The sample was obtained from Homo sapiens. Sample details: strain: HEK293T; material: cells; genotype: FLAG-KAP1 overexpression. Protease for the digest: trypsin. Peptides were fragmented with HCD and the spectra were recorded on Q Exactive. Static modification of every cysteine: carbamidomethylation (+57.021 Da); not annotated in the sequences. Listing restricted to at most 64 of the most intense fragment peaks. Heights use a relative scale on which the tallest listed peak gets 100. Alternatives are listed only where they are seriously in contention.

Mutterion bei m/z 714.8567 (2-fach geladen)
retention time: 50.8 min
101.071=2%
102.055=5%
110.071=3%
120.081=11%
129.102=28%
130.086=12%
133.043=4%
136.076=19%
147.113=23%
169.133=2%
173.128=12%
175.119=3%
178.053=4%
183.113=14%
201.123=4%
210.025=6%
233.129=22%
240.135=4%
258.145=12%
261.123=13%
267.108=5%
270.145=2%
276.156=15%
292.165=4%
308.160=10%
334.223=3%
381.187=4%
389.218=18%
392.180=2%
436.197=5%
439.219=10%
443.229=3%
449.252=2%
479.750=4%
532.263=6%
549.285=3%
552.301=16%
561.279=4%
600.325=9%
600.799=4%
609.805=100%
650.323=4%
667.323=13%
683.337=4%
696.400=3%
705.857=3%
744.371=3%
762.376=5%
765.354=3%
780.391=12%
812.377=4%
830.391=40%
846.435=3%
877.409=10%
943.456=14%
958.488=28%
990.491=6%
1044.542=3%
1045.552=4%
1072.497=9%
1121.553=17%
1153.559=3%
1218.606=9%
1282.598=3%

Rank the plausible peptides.
[Gln->pyro-Glu]-QVPYKYDLYEK - confident

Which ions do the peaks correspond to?
609.805 y9^2 | 830.391 y6 | 958.488 y7 | 129.102 y1-H2O | 147.113 y1 | 233.129 int(PY-CO) | 136.076 Imm-Y | 389.218 int(PYK) | 1121.553 y8 | 552.301 y4 | 276.156 y2 | 183.113 a2 | 667.323 y5 | 261.123 int(PY) | 130.086 y1-NH3 | 258.145 y2-H2O | 780.391 int(PYKYDL) | 877.409 b7 | 439.219 y3 | 308.160 b3 | 1218.606 y9 | 990.491 b8 | 102.055 Imm-E | 762.376 b6 | 479.750 y7^2 | 561.279 y8^2 | 812.377 y6-H2O | 292.165 int(YK) | 600.799 y9-H2O^2 | 1282.598 b10 | 705.857 parent-H2O^2 | 1153.559 b9 | 744.371 b6-H2O | 392.180 int(YDL) | 101.071 Imm-Q

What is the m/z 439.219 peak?
The annotation at m/z 439.219 is y3, which stands for the last 3 residues (YEK), charge 1+.

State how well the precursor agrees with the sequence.
From the calculated m/z, 714.8559, an error of +1.1 ppm follows.

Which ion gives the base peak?
The ion at m/z 609.805 is y9^2, corresponding to the last 9 residues (PYKYDLYEK), charge 2+.